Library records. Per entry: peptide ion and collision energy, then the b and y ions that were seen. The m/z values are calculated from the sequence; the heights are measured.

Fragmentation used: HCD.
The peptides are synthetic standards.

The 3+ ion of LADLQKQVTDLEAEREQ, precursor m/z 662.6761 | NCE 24
147.08	130 "y1"
185.13	280 "b2"
276.12	20 "y2"
300.16	270 "b3"
316.65	40 "y5(2+)"
381.17	30 "y6(2+)"
399.23	90 "b7(2+)"
413.24	100 "b4"
432.22	160 "y3"
437.72	100 "y7(2+)"
448.76	100 "b8(2+)"
495.23	20 "y8(2+)"
499.29	150 "b9(2+)"
541.30	150 "b5"
545.75	40 "y9(2+)"
556.80	659 "b10(2+)"
561.26	370 "y4"
613.34	270 "b11(2+)"
632.30	999 "y5"
669.39	90 "b6"
677.86	210 "b12(2+)"
713.38	70 "b13(2+)"
723.37	100 "y12(2+)"
761.34	779 "y6"
787.39	90 "y13(2+)"
797.45	140 "b7"
843.94	80 "y14(2+)"
855.95	80 "b15(2+)"
874.43	170 "y7"
896.52	160 "b8"
901.45	340 "y15(2+)"
920.48	150 "b16(2+)"
936.97	130 "y16(2+)"
989.45	220 "y8"
997.57	70 "b9"
1090.50	140 "y9"
1112.59	210 "b10"
1189.57	20 "y10"
1225.68	40 "b11"
1317.63	10 "y11"

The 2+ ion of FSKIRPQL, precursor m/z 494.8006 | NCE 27
132.10	30 "y1"
235.11	170 "b2"
357.21	150 "y3"
363.20	70 "b3"
365.22	20 "b6(2+)"
377.75	659 "y6(2+)"
421.27	809 "y7(2+)"
429.25	170 "b7(2+)"
476.29	100 "b4"
513.31	450 "y4"
626.40	999 "y5"
632.39	130 "b5"
729.44	10 "b6"
754.49	549 "y6"
841.53	370 "y7"
857.50	30 "b7"

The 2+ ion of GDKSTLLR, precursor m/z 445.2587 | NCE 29
173.06	30 "b2"
175.12	130 "y1"
288.20	50 "y2"
301.15	20 "b3"
359.23	250 "y6(2+)"
388.18	50 "b4"
401.29	80 "y3"
416.75	90 "y7(2+)"
502.33	320 "y4"
589.37	999 "y5"
602.31	20 "b6"
717.46	100 "y6"

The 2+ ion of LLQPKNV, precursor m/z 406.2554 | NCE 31
118.09	70 "y1"
227.18	300 "b2"
232.13	160 "y2"
355.23	50 "b3"
360.22	370 "y3"
457.28	999 "y4"
585.34	90 "y5"
694.42	20 "b6"
698.42	40 "y6"

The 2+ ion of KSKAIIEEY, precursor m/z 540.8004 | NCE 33
182.08	999 "y1"
216.13	70 "b2"
264.68	10 "b5(2+)"
311.12	90 "y2"
321.22	20 "b6(2+)"
344.23	100 "b3"
385.74	50 "b7(2+)"
415.27	80 "b4"
440.17	30 "y3"
450.26	100 "b8(2+)"
528.35	280 "b5"
553.25	10 "y4"
641.43	260 "b6"
770.48	270 "b7"
865.47	10 "y7"
899.52	190 "b8"
952.50	50 "y8"

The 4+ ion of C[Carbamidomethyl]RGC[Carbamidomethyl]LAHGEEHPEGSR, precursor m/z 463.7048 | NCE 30
175.12	30 "y1"
267.60	30 "b4(2+)"
273.14	999 "y5(2+)"
319.17	250 "y3"
324.14	30 "b5(2+)"
341.67	40 "y6(2+)"
378.84	220 "y10(3+)"
402.51	20 "y11(3+)"
406.19	50 "y7(2+)"
428.19	100 "b7(2+)"
436.52	50 "b11(3+)"
448.22	300 "y4"
456.70	80 "b8(2+)"
499.22	270 "y9(2+)"
521.22	170 "b9(2+)"
534.19	190 "b4"
545.27	500 "y5"
567.75	310 "y10(2+)"
585.74	490 "b10(2+)"
603.27	50 "y11(2+)"
647.28	120 "b5"
654.27	230 "b11(2+)"
682.33	30 "y6"
718.31	280 "b6"
811.37	30 "y7"
855.37	50 "b7"
997.43	60 "y9"
1041.44	30 "b9"
1170.48	100 "b10"